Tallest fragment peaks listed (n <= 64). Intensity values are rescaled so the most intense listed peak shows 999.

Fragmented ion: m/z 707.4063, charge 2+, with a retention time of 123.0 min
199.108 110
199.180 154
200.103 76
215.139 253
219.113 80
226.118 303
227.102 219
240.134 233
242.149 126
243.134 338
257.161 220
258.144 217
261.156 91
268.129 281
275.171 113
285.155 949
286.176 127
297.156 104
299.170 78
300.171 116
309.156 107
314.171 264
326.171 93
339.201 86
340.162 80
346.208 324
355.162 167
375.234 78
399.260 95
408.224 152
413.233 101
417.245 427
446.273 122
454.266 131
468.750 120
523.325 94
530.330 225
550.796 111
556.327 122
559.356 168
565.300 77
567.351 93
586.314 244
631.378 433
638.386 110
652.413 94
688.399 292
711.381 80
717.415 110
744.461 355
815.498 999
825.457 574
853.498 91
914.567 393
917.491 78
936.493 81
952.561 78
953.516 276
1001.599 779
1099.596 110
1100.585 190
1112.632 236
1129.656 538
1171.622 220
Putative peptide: NGLQSVALTIAAQK
Est. probability: 99%
Elemental formula: C61H108N18O20
Monoisotopic mass: 1412.7987 Da
Precursor error: -0.5 ppm
Share of listed intensity explained: 53%
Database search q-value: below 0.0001
Observed mass: 1412.798 Da
Residues the ladder does not order: N1-L3, Q13-K14
Peak labels:
m/z 815.498: y8+
m/z 285.155: b3+
m/z 1001.599: y10+
m/z 1129.656: y11+
m/z 631.378: y6+
m/z 417.245: y4+
m/z 914.567: y9+
m/z 744.461: y7+
m/z 346.208: y3+
m/z 268.129: b3-NH3+
m/z 215.139: internal LT
m/z 1112.632: y11-NH3+
m/z 530.330: y5+
m/z 257.161: a3+
m/z 258.144: y2-NH3+
m/z 286.176: internal ALT
m/z 242.149: internal LQ
m/z 556.327: y11-H2O++
m/z 275.171: y2+
m/z 399.260: internal ALTI
m/z 299.170: internal GLQ
m/z 200.103: internal AQ

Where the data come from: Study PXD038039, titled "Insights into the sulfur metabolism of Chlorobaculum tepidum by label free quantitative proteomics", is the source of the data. Organism of origin: Chlorobaculum tepidum TLS. The proteins were cleaved with trypsin. Precursors were fragmented using HCD.